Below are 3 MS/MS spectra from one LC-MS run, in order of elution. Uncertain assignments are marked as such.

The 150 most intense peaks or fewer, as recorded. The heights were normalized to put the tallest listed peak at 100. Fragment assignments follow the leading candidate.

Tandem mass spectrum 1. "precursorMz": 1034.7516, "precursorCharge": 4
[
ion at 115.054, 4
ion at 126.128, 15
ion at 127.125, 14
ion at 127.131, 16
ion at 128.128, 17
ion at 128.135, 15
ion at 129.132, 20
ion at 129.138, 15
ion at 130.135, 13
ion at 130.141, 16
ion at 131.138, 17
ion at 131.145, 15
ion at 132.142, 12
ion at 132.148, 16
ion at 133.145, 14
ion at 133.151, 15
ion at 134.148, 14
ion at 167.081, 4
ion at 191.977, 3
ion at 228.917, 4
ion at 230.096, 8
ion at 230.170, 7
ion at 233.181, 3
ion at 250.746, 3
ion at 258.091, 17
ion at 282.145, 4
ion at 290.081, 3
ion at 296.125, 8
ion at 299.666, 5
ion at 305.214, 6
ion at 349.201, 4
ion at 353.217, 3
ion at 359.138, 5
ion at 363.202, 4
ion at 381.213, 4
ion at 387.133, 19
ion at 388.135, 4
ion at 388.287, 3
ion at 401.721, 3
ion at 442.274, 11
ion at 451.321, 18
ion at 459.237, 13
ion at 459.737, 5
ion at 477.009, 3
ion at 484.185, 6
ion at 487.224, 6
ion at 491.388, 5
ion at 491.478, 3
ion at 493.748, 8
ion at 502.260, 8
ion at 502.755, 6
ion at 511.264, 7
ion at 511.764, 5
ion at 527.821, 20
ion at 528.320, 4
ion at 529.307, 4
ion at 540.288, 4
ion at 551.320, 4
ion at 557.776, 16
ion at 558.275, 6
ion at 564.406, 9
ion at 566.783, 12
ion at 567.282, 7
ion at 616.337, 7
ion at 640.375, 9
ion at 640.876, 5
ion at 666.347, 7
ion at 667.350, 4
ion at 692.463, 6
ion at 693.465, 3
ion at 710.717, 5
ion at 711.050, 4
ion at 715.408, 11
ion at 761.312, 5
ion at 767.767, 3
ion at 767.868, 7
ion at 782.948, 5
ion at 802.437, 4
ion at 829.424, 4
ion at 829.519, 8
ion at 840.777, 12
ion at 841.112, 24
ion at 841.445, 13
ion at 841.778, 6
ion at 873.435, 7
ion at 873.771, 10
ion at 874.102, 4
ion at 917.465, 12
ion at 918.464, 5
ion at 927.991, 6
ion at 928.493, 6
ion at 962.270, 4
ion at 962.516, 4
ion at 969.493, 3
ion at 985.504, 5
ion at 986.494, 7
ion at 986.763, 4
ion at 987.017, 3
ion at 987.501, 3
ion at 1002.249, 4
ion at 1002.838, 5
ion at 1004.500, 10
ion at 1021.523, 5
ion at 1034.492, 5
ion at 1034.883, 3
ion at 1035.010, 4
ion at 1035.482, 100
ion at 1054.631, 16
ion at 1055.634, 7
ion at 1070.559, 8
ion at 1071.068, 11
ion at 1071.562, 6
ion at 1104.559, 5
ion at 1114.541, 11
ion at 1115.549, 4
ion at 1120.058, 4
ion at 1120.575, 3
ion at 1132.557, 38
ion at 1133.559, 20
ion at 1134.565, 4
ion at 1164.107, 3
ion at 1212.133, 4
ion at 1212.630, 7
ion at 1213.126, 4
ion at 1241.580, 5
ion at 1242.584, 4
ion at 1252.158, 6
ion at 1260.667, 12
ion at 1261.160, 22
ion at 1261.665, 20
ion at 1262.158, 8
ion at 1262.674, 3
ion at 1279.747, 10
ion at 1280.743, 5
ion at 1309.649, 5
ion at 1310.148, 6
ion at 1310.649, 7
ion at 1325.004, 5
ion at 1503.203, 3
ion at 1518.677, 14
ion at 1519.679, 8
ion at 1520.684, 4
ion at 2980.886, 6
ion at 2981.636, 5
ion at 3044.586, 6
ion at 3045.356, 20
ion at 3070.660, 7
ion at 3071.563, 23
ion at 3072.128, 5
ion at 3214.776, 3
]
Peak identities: 451.321 [y1] | 564.406 [y2] | 692.463 [y3] | 829.519 [y4] | 1054.631 [y6] | 527.821 [y6++] | 1279.747 [y8] | 640.375 [y8++] | 1309.649 [y21++] | 873.435 [y21+++] | 442.274 [b1] | 529.307 [b2] | 616.337 [b3] | 715.408 [b4] | 802.437 [b5] | 401.721 [b5++] | 917.465 [b6] | 459.237 [b6++] | 1004.500 [b7] | 502.755 [b7++] | 1132.557 [b8] | 566.783 [b8++] | 1518.677 [b11] | 927.991 [y14-H3PO4++] | 985.504 [y15-H3PO4++] | 1070.559 [y17-H3PO4++] | 1212.133 [y20-H3PO4++] | 1260.667 [y21-H3PO4++] | 299.666 [b3-H2O++] | 349.201 [b4-H2O++] | 986.494 [b7-H2O] | 493.748 [b7-H2O++] | 1114.541 [b8-H2O] | 557.776 [b8-H2O++] | 1104.559 [a8] | 230.096 [internal-PC[Carbamidomethyl]-CO] | 258.091 [internal-PC[Carbamidomethyl]] | 282.145 [internal-PPS] | 290.081 [internal-C[Carbamidomethyl]E] | 381.213 [internal-PPSV] | 387.133 [internal-PC[Carbamidomethyl]E] | 484.185 [internal-PC[Carbamidomethyl]EP] | 551.320 [internal-PPSVGI] | 305.214 [intact tag] | 126.128 [reporter ion] | 127.125 [reporter ion] | 127.131 [reporter ion] | 128.128 [reporter ion] | 128.135 [reporter ion] | 129.132 [reporter ion] | 129.138 [reporter ion] | 130.135 [reporter ion] | 130.141 [reporter ion] | 131.138 [reporter ion] | 131.145 [reporter ion] | 132.142 [reporter ion] | 132.148 [reporter ion] | 133.145 [reporter ion] | 133.151 [reporter ion] | 134.148 [reporter ion] | 388.135 [internal-PC[Carbamidomethyl]E iso1] | 459.737 [b6++ iso1] | 528.320 [y6++ iso1] | 558.275 [b8-H2O++ iso1] | 567.282 [b8++ iso1] | 640.876 [y8++ iso1] | 693.465 [y3 iso1] | 873.771 [y21+++ iso1] | 874.102 [y21+++ iso2] | 918.464 [b6 iso1] | 928.493 [y14-H3PO4++ iso1] | 987.501 [b7-H2O iso1] | 1055.634 [y6 iso1] | 1071.068 [y17-H3PO4++ iso1] | 1071.562 [y17-H3PO4++ iso2] | 1115.549 [b8-H2O iso1] | 1133.559 [b8 iso1] | 1134.565 [b8 iso2] | 1212.630 [y20-H3PO4++ iso1] | 1213.126 [y20-H3PO4++ iso2] | 1261.160 [y21-H3PO4++ iso1] | 1261.665 [y21-H3PO4++ iso2] | 1262.158 [y21-H3PO4++ iso3] | 1280.743 [y8 iso1] | 1310.148 [y21++ iso1] | 1310.649 [y21++ iso2] | 1519.679 [b11 iso1] | 1520.684 [b11 iso2]
Possible peptides:
- [TMTpro]-HSSVSDSQPC[Carbamidomethyl]EPPSVGIDYSQGAS[Phospho]PQPQHQLK[TMTpro], probability 0.70
- [TMTpro]-HSSVSDSQPC[Carbamidomethyl]EPPSVGIDYS[Phospho]QGASPQPQHQLK[TMTpro], probability 0.25
These differ only in where the modification sits.
Measured neutral mass: 4134.977 Da

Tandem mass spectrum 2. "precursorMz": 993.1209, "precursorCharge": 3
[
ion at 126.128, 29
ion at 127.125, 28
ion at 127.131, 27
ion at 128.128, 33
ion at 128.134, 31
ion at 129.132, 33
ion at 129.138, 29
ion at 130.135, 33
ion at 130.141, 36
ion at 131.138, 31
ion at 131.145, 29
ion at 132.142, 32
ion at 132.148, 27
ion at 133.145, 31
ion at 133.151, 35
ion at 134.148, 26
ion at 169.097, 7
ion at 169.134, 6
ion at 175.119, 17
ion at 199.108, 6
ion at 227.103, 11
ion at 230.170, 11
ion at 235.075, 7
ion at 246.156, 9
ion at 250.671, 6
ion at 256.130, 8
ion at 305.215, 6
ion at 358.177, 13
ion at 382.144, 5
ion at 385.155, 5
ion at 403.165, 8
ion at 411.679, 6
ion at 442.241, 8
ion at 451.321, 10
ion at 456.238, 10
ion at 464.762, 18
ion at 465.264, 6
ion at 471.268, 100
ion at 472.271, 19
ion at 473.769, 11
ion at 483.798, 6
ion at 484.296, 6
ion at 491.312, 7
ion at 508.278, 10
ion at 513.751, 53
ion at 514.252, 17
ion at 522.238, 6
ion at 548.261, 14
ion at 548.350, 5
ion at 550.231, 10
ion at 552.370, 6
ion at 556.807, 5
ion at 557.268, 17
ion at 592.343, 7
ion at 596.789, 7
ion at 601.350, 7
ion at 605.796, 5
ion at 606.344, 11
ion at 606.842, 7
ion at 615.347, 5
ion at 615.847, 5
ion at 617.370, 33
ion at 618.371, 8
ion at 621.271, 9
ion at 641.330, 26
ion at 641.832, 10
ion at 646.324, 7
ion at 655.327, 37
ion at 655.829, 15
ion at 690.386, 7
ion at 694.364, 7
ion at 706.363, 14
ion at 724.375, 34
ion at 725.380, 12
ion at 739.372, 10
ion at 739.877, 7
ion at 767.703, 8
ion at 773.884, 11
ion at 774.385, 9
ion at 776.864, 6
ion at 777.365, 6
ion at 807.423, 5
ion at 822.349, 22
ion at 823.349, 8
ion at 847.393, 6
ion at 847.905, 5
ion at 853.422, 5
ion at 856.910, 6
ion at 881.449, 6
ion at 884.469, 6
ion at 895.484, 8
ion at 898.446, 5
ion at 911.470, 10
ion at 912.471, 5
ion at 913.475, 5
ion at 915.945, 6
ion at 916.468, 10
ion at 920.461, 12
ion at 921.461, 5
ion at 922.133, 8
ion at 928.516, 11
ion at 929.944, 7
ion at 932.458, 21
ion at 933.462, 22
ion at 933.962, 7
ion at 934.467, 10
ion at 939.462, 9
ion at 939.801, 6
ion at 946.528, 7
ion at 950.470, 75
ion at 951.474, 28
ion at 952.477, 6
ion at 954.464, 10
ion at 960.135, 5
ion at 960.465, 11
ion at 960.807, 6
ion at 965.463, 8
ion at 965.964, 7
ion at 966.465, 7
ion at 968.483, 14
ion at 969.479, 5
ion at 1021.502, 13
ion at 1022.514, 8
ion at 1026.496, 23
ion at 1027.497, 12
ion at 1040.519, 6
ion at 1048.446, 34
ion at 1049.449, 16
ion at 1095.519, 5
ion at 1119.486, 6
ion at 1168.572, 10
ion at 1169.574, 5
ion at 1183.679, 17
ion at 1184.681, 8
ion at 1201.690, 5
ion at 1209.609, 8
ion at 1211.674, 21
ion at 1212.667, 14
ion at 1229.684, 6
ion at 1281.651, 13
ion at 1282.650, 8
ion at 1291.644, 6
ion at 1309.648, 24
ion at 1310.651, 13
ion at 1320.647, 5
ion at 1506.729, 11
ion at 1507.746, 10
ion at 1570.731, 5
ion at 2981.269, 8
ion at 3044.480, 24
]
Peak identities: 175.119 [y1] | 246.156 [y2] | 471.268 [y5] | 822.349 [y8] | 411.679 [y8++] | 1048.446 [y10] | 1119.486 [y11] | 548.350 [b2] | 358.177 [b3++] | 911.470 [b5] | 456.238 [b5++] | 1026.496 [b6] | 513.751 [b6++] | 557.268 [b7++] | 605.796 [b8++] | 1309.648 [b9] | 655.327 [b9++] | 739.372 [b11++] | 929.944 [b14++] | 965.463 [b15++] | 724.375 [y8-H3PO4] | 403.165 [y8-NH3++] | 853.422 [y9-H3PO4] | 950.470 [y10-H3PO4] | 1021.502 [y11-H3PO4] | 1168.572 [y12-H3PO4] | 1570.731 [y16-H3PO4] | 617.370 [b3-H3PO4] | 928.516 [b6-H3PO4] | 464.762 [b6-H3PO4++] | 1095.519 [b7-H2O] | 508.278 [b7-H3PO4++] | 548.261 [b7-H2O++] | 556.807 [b8-H3PO4++] | 596.789 [b8-H2O++] | 1211.674 [b9-H3PO4] | 1291.644 [b9-H2O] | 606.344 [b9-H3PO4++] | 646.324 [b9-H2O++] | 690.386 [b11-H3PO4++] | 773.884 [b12-H2O++] | 807.423 [b13-H3PO4++] | 916.468 [b15-H3PO4++] | 1281.651 [a9] | 960.465 [precursor-H3PO4+++] | 169.097 [internal-PA] | 199.108 [internal-PE-CO] | 227.103 [internal-PE] | 235.075 [internal-SM[Oxidation]] | 256.130 [internal-PAS] | 382.144 [internal-SM[Oxidation]F] | 550.231 [internal-PASM[Oxidation]F] | 621.271 [internal-PASM[Oxidation]FA] | 305.215 [intact tag] | 126.128 [reporter ion] | 127.125 [reporter ion] | 127.131 [reporter ion] | 128.128 [reporter ion] | 128.134 [reporter ion] | 129.132 [reporter ion] | 129.138 [reporter ion] | 130.135 [reporter ion] | 130.141 [reporter ion] | 131.138 [reporter ion] | 131.145 [reporter ion] | 132.142 [reporter ion] | 132.148 [reporter ion] | 133.145 [reporter ion] | 133.151 [reporter ion] | 134.148 [reporter ion] | 465.264 [b6-H3PO4++ iso1] | 472.271 [y5 iso1] | 514.252 [b6++ iso1] | 606.842 [b9-H3PO4++ iso1] | 618.371 [b3-H3PO4 iso1] | 655.829 [b9++ iso1] | 725.380 [y8-H3PO4 iso1] | 739.877 [b11++ iso1] | 774.385 [b12-H2O++ iso1] | 823.349 [y8 iso1] | 912.471 [b5 iso1] | 913.475 [b5 iso2] | 951.474 [y10-H3PO4 iso1] | 952.477 [y10-H3PO4 iso2] | 960.807 [precursor-H3PO4+++ iso1] | 965.964 [b15++ iso1] | 966.465 [b15++ iso2] | 1022.514 [y11-H3PO4 iso1] | 1027.497 [b6 iso1] | 1049.449 [y10 iso1] | 1169.574 [y12-H3PO4 iso1] | 1282.650 [a9 iso1] | 1310.651 [b9 iso1]
Possible peptides:
- [TMTpro]-SRS[Phospho]PVDSPVPASM[Oxidation]FAPEPSS[Phospho]PGAAR, probability 0.90
- [TMTpro]-SRS[Phospho]PVDSPVPASM[Oxidation]FAPEPS[Phospho]SPGAAR, probability 0.05
These differ only in where the modification sits.
Elemental formula: C115[13C]7H196N32[15N]2O46P2S; Measured neutral mass: 2976.341 Da

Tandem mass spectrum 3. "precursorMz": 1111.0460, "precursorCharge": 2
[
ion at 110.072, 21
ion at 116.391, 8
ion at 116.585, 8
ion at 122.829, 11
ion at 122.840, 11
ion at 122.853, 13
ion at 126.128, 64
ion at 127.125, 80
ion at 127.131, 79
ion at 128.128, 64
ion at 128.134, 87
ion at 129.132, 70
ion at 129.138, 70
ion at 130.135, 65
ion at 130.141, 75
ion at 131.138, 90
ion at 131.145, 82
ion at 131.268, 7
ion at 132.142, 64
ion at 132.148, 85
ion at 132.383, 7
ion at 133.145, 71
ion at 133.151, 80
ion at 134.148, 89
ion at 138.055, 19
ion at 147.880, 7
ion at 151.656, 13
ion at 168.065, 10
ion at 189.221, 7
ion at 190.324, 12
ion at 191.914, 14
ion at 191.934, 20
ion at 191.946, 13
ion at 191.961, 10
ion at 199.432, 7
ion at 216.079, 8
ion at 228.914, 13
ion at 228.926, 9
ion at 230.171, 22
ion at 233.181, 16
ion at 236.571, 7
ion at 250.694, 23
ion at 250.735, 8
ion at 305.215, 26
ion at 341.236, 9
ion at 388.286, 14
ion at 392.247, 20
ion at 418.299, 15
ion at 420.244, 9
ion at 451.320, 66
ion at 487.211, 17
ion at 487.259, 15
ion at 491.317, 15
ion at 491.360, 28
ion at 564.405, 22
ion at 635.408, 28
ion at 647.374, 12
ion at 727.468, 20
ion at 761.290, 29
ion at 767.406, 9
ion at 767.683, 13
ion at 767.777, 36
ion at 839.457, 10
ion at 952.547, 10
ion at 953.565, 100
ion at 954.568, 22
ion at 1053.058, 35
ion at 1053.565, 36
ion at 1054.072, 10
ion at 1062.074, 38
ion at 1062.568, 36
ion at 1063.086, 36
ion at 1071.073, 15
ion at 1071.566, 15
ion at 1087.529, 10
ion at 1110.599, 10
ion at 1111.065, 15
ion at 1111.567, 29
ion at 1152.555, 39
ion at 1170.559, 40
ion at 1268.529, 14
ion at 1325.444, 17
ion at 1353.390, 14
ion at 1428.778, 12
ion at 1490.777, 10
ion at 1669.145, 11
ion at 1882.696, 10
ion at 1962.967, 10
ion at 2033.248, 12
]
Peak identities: 451.320 [y1] | 564.405 [y2] | 727.468 [y3] | 953.565 [y5] | 392.247 [b1] | 491.317 [b2] | 1268.529 [b9] | 647.374 [b4-H2O] | 1170.559 [b9-H3PO4] | 1062.074 [precursor-H3PO4++] | 305.215 [intact tag] | 126.128 [reporter ion] | 127.125 [reporter ion] | 127.131 [reporter ion] | 128.128 [reporter ion] | 128.134 [reporter ion] | 129.132 [reporter ion] | 129.138 [reporter ion] | 130.135 [reporter ion] | 130.141 [reporter ion] | 131.138 [reporter ion] | 131.145 [reporter ion] | 132.142 [reporter ion] | 132.148 [reporter ion] | 133.145 [reporter ion] | 133.151 [reporter ion] | 134.148 [reporter ion] | 954.568 [y5 iso1] | 1062.568 [precursor-H3PO4++ iso1]
Possible peptides:
- [TMTpro]-SVSSSSS[Phospho]FDPEYIK[TMTpro], probability 0.30
- [TMTpro]-SVSS[Phospho]SSSFDPEYIK[TMTpro], probability 0.25
- [TMTpro]-SVS[Phospho]SSSSFDPEYIK[TMTpro], probability 0.15
- [TMTpro]-SVSSS[Phospho]SSFDPEYIK[TMTpro], probability 0.15
These differ only in where the modification sits.
Measured neutral mass: 2220.077 Da

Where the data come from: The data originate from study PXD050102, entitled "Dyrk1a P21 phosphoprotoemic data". Sampled organism(s): Mus musculus. Whole brains snap-frozen, trypsin-digested, fractionated by solid-phase extraction; phosphopeptides enriched by site-specific antibody immunoaffinity (protein A beads); LC-MS/MS on Orbitrap Fusion. Conditions of this sample: material: whole brain; time: postnatal day 21; extract: phosphopeptide immunoaffinity enrichment. Cleavage enzyme: trypsin. The fragmentation method was HCD, and the measurements were made on Orbitrap Fusion.